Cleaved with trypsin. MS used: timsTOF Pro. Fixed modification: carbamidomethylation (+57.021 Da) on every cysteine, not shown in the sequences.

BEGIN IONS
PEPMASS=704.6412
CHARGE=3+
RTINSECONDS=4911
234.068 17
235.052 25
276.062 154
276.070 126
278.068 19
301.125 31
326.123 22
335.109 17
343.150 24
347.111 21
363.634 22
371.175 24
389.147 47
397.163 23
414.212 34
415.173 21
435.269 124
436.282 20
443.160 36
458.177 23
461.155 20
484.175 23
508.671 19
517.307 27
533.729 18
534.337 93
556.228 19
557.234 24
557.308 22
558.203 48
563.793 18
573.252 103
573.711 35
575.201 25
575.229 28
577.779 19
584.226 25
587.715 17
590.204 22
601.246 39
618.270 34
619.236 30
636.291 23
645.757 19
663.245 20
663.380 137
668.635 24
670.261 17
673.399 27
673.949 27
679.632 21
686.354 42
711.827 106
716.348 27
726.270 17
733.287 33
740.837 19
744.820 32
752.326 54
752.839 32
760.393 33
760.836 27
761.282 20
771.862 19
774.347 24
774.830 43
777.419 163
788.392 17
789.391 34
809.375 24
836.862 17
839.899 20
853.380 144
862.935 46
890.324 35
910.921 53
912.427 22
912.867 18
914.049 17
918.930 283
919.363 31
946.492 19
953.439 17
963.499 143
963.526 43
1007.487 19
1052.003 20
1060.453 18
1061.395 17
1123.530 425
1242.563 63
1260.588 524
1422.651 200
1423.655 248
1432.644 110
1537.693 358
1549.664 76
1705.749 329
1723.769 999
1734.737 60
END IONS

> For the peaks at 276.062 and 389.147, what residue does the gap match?
It works out to 113.085, which fits leucine or isoleucine (L/I) (residue mass 113.084).

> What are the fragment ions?
| m/z | ion |
|---|---|
| 1723.769 | y12 |
| 1260.588 | y9 |
| 1123.530 | y8 |
| 1537.693 | y11 |
| 1705.749 | y12-18 |
| 918.930 | y13^2 |
| 1423.655 | y10 |
| 777.419 | y6 |
| 276.062 | b2 |
| 853.380 | y12-18^2 |
| 963.499 | y7 |
| 663.380 | y5 |
| 435.269 | y3 |
| 534.337 | y4 |
| 389.147 | b3 |
| 601.246 | internal WNYH |
| 414.212 | internal IWN |
| 760.393 | y6-17 |
| 301.125 | internal WN |
| 575.229 | b4 |
| 517.307 | y4-17 |
| 760.836 | y11-17^2 |
| 575.201 | internal NYHC |
| 484.175 | internal HCW |
| 590.204 | internal CWNE |
| 415.173 | internal NYH |
| 461.155 | internal YHC |
| 912.867 | b13^2 |

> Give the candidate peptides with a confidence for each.
DCIWNYHCWNEVFIR (high)

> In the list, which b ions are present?
b2, b3, b4 and b13.

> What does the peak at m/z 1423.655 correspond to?
It is y10 at m/z 1423.655: the last 10 residues (YHCWNEVFIR), charge 1+.

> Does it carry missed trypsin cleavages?
Missed cleavages: none.

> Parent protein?
Transglutaminase-like domain-containing protein (LOC116057795, A0A8C9YM72, Sander lucioperca), residues 311 to 325.